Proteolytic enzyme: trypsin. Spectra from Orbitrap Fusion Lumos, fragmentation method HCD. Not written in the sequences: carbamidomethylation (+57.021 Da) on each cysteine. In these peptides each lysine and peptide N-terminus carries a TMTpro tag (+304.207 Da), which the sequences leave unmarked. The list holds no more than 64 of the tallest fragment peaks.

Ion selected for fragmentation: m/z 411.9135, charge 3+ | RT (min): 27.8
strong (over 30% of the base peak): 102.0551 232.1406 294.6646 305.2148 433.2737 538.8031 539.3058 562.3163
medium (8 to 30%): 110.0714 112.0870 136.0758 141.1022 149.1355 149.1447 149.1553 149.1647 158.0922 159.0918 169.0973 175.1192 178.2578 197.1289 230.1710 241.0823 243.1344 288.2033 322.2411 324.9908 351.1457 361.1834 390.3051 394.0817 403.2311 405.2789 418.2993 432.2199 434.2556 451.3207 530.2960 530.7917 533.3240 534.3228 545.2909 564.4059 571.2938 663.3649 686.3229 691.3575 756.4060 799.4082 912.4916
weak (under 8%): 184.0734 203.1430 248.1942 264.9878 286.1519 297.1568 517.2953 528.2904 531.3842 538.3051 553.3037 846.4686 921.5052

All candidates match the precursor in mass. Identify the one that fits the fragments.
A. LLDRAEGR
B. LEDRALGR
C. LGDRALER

Answer: A
Matched b and y ions per candidate: 7 for A, 3 for B and 2 for C.

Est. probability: 99%
Fragment matches: 305.2148 -> cleaved tag, 102.0551 -> E immonium, 294.6646 -> y5++, 232.1406 -> y2, 799.4082 -> y7-NH3, 432.2199 -> y4, 175.1192 -> y1, 418.2993 -> b1, 686.3229 -> y6-NH3, 571.2938 -> y5-NH3, 112.0870 -> R-NH3 immonium, 361.1834 -> y3, 158.0922 -> y1-NH3, 390.3051 -> a1, 286.1519 -> y5-NH3++, 531.3842 -> b2